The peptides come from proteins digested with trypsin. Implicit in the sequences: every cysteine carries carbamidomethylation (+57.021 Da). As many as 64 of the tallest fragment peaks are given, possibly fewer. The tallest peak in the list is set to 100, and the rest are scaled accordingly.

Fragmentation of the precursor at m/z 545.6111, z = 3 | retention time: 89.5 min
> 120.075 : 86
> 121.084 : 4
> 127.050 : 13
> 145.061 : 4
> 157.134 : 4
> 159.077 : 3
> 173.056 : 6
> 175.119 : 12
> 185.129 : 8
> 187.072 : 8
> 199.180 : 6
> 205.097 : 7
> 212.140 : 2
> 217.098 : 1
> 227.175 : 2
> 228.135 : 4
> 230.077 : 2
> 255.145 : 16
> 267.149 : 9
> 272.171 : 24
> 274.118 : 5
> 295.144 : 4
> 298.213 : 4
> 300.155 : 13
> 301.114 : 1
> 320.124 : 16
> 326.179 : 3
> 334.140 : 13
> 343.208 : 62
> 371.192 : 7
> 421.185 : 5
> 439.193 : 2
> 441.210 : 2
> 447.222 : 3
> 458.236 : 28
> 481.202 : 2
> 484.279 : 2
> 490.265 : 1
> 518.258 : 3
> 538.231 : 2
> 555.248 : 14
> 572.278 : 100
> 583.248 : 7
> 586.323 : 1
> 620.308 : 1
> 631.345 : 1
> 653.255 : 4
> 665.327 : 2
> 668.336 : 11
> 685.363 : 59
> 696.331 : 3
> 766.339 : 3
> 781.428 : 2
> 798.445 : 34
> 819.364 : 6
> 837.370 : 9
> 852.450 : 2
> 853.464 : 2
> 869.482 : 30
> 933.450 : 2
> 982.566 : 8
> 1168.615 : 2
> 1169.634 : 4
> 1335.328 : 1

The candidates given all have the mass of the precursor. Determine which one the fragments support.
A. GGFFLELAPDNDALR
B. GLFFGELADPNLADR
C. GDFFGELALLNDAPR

The answer is C.

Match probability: 99%
Assignments: 175.119 [y1+], 272.171 [y2+], 343.208 [y3+], 458.236 [y4+], 572.278 [y5+], 685.363 [y6+], 798.445 [y7+], 869.482 [y8+], 982.566 [y9+], 173.056 [b2+], 320.124 [b3+], 653.255 [b6+], 766.339 [b7+], 837.370 [b8+], 255.145 [y2-NH3+], 326.179 [y3-NH3+], 441.210 [y4-NH3+], 555.248 [y5-NH3+], 668.336 [y6-NH3+], 852.450 [y8-NH3+], 819.364 [b8-H2O+], 145.061 [a2+], 157.134 [internal LA-CO], 159.077 [internal GE-CO], 185.129 [internal LA], 187.072 [internal GE], 199.180 [internal LL-CO], 205.097 [internal FG], 227.175 [internal LL], 228.135 [internal LN], 230.077 [internal ND], 267.149 [internal FF-CO], 295.144 [internal FF], 298.213 [internal LAL], 300.155 [internal GEL], 301.114 [internal NDA], 334.140 [internal FGE], 371.192 [internal GELA], 447.222 [internal FGEL]